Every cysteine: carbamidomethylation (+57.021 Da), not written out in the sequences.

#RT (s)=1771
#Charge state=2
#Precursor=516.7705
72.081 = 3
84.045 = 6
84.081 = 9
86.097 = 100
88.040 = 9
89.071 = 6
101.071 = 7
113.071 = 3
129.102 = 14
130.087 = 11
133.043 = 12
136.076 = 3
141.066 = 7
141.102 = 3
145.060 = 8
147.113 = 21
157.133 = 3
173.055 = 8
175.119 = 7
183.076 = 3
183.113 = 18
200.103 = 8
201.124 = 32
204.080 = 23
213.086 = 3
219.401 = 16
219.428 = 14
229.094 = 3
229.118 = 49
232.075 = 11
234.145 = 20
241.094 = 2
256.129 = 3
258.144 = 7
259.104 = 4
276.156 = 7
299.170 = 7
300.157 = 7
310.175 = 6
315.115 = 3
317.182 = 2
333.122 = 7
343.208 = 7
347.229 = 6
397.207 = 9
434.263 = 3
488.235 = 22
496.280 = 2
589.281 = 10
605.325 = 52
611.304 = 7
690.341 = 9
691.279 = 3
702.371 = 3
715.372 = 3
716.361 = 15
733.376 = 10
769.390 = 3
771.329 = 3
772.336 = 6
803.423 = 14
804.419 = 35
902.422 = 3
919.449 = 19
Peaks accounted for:
147.113: y1 +K
234.145: y2 +S
347.229: y3 +I
434.263: y4 +S
605.325: y6 +GN
804.419: y8 +AQ
919.449: y9 +D
229.118: b2 +LD
300.157: b3 +A
129.102: y1-H2O
130.087: y1-NH3
715.372: y7-H2O
716.361: y7-NH3
902.422: y9-NH3
201.124: a2
200.103: int. AQ
241.094: int. GNS-H2O
259.104: int. GNS
84.045: Imm-Q-NH3
84.081: Imm-K-NH3
86.097: Imm-L/I
88.040: Imm-D
101.071: Imm-Q
Best match: LDAQGNSISK [high, 99%]
Mods: none
Calculated monoisotopic mass: 1031.5247 Da
Error: +1.7 ppm
Explained intensity: 59%
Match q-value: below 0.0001
Measured neutral mass: 1031.526 Da
Probable co-eluting peptide: DGSCDVSYK, 2+, precursor 515.71. Ions: b2 173.055, y2 310.175, y3 397.207, y4 496.280, y5 611.304, y6 771.329

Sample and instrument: Taxon: Drosophila melanogaster. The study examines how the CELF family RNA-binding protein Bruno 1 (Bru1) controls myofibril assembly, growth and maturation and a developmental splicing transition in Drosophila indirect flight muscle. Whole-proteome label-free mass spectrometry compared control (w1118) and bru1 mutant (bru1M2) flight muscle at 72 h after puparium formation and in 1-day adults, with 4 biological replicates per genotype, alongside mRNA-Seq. Experimental condition: material: flight muscle. The digesting enzyme was trypsin. Instrument and fragmentation method: Q Exactive HF, HCD.